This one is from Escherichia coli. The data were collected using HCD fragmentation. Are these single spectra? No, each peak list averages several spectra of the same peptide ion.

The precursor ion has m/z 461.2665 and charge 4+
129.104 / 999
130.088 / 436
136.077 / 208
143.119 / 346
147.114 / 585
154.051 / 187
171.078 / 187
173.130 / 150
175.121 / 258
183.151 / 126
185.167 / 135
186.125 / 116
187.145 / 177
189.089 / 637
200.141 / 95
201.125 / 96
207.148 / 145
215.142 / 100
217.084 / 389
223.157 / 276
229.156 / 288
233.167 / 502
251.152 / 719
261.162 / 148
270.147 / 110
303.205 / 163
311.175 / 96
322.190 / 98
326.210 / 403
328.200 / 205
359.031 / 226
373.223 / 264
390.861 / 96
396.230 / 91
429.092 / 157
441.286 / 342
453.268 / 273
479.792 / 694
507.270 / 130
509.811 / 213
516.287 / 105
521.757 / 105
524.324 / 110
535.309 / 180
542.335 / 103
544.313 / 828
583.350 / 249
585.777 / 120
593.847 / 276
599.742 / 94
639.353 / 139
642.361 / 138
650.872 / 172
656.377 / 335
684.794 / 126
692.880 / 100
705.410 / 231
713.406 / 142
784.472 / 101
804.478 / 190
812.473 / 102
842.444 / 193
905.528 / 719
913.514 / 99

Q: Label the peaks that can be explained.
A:
y1-H2O	129.104
y1-NH3	130.088
y1	147.114
y2-NH3	229.156
y3	303.205
b3-NH3	311.175
b3	328.200
y11³⁺	396.230
b4	441.286
y9²⁺	479.792
b5-H2O	524.324
y10-H2O²⁺	535.309
b5	542.335
y10²⁺	544.313
y11²⁺	593.847
b6-NH3	639.353
y12-NH3²⁺	642.361
y12²⁺	650.872
b6	656.377
y13-NH3²⁺	692.880

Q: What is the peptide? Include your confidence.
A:
1. KQAITNVESIREAVGVK [very high, 99%]

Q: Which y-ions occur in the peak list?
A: y1, y3, y9, y10, y11 and y12.

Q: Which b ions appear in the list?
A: b3, b4, b5 and b6.